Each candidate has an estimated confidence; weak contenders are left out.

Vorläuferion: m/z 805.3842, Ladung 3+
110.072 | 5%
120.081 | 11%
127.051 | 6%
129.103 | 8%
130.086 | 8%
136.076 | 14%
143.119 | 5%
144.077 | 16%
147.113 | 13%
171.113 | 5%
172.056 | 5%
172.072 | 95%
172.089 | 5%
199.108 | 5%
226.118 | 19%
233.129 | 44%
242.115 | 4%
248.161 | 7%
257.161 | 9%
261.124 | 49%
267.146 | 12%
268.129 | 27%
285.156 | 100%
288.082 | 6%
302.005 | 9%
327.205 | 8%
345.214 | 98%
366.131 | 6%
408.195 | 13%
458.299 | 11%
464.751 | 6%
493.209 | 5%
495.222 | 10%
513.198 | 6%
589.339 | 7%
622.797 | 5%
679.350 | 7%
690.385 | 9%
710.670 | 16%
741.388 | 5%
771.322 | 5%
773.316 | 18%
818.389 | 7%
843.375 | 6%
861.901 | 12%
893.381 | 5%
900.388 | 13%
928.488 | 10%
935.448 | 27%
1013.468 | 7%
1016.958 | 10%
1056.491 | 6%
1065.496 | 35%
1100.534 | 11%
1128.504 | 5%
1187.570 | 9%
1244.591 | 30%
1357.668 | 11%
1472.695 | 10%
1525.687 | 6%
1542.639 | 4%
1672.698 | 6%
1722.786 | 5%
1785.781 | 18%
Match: NGLPYFSYDLGSGDTHTMIPTK
ID confidence: confident, 99%
Modifications: none
Molecular formula: C108H160N26O35S
Precursor mass error: +2.0 ppm
Intensity explained: 84%
Backbone bonds with an ion: 18 of 21
Measured neutral mass: 2413.131 Da
Assigned peaks:
110.072 | 5% H immonium
120.081 | 11% F immonium
127.051 | 6% ?
129.103 | 8% y1-H2O+
130.086 | 8% y1-NH3+
136.076 | 14% Y immonium
143.119 | 5% internal GL-CO
144.077 | 16% a2+
147.113 | 13% y1+
171.113 | 5% internal GL
172.056 | 5% ?
172.072 | 95% b2+
172.089 | 5% ?
199.108 | 5% internal PT
226.118 | 19% ?
233.129 | 44% internal PY-CO
242.115 | 4% ?
248.161 | 7% y2+
257.161 | 9% a3+
261.124 | 49% internal PY
267.146 | 12% b3-H2O+
268.129 | 27% b3-NH3+
285.156 | 100% b3+
288.082 | 6% ?
302.005 | 9% ?
327.205 | 8% y3-H2O+
345.214 | 98% y3+
366.131 | 6% internal SYD
408.195 | 13% ?
458.299 | 11% y4+
464.751 | 6% y8++
493.209 | 5% ?
495.222 | 10% internal PYFS
513.198 | 6% internal FSYD
589.339 | 7% y5+
622.797 | 5% y12++
679.350 | 7% y13++
690.385 | 9% y6+
710.670 | 16% y19+++
741.388 | 5% ?
771.322 | 5% ?
773.316 | 18% internal PYFSYD
818.389 | 7% y15++
843.375 | 6% ?
861.901 | 12% y16++
893.381 | 5% ?
900.388 | 13% ?
928.488 | 10% y8+
935.448 | 27% y17++
1013.468 | 7% ?
1016.958 | 10% y18++
1056.491 | 6% y19-H2O++
1065.496 | 35% y19++
1100.534 | 11% y10+
1128.504 | 5% ?
1187.570 | 9% y11+
1244.591 | 30% y12+
1357.668 | 11% y13+
1472.695 | 10% y14+
1525.687 | 6% ?
1542.639 | 4% ?
1672.698 | 6% ?
1722.786 | 5% y16+
1785.781 | 18% ?

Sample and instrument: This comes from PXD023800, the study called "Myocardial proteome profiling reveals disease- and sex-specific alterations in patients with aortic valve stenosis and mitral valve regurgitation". Sample species: Homo sapiens. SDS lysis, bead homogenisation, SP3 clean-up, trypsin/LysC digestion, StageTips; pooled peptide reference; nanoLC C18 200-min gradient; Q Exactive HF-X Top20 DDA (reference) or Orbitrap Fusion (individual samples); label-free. Sample details: run type: pooled QC; method: Q Exactive HF-X, label-free data-dependent acquisition, unfractionated. Peptides were generated by digestion with trypsin. How were the ions fragmented? By HCD.